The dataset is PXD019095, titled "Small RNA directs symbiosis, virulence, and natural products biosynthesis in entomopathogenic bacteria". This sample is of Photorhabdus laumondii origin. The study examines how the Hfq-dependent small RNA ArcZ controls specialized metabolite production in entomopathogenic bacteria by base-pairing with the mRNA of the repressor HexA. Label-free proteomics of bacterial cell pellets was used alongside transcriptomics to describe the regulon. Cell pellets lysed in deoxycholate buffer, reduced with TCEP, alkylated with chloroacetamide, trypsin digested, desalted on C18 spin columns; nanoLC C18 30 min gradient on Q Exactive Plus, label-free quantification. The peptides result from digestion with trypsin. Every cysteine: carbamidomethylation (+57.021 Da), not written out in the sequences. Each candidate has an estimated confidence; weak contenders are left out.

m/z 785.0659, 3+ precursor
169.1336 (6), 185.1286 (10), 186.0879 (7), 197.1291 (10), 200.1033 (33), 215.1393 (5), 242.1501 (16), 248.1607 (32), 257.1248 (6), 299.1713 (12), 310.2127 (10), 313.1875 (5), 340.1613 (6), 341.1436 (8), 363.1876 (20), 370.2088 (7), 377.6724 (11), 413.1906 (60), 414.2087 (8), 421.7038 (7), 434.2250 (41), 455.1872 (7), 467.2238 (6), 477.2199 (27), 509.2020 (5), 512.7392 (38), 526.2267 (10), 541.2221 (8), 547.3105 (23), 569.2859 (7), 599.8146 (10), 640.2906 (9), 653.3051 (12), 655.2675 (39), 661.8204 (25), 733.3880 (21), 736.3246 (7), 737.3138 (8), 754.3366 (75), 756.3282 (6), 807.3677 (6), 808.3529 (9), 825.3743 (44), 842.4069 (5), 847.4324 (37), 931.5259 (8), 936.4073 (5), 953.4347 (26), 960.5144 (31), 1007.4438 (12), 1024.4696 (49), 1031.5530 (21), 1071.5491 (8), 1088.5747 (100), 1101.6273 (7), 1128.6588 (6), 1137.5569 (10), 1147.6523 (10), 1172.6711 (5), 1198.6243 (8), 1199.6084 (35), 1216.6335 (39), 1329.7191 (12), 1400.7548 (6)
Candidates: {"NPQDAEVAQALQGALNWIADTK": "95%"}
Modified residues: none
Elemental formula: C102H161N29O35
Mass error: +2.1 ppm
Matched intensity: 77%
Bond coverage: 19 of 21
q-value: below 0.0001
Source protein: Miniconductance mechanosensitive channel MscM (mscM, A0A6L9JP19)
Location: 40-61
Stretches of unproven order: N1-P2, T21-K22
Assigned peaks: 185.1286 (internal AL); 186.0879 (internal QG); 200.1033 (internal AQ); 242.1501 (internal LQ); 248.1607 (y2); 257.1248 (internal QGA); 299.1713 (internal VAQ); 313.1875 (internal QAL); 340.1613 (b3); 341.1436 (internal PQD); 363.1876 (y3); 370.2088 (internal VAQA); 414.2087 (internal LNW); 434.2250 (y4); 455.1872 (b4); 509.2020 (b5-NH3); 526.2267 (b5); 541.2221 (internal PQDAE); 547.3105 (y5); 599.8146 (y11-H2O++); 640.2906 (internal PQDAEV); 655.2675 (b6); 733.3880 (y6); 736.3246 (b7-H2O); 737.3138 (b7-NH3); 754.3366 (b7); 807.3677 (b8-H2O); 808.3529 (b8-NH3); 825.3743 (b8); 847.4324 (y7); 936.4073 (b9-NH3); 953.4347 (b9); 960.5144 (y8); 1007.4438 (b10-NH3); 1024.4696 (b10); 1031.5530 (y9); 1071.5491 (y20++); 1088.5747 (y10); 1137.5569 (b11); 1198.6243 (y11-H2O); 1199.6084 (y11-NH3); 1216.6335 (y11); 1329.7191 (y12); 1400.7548 (y13)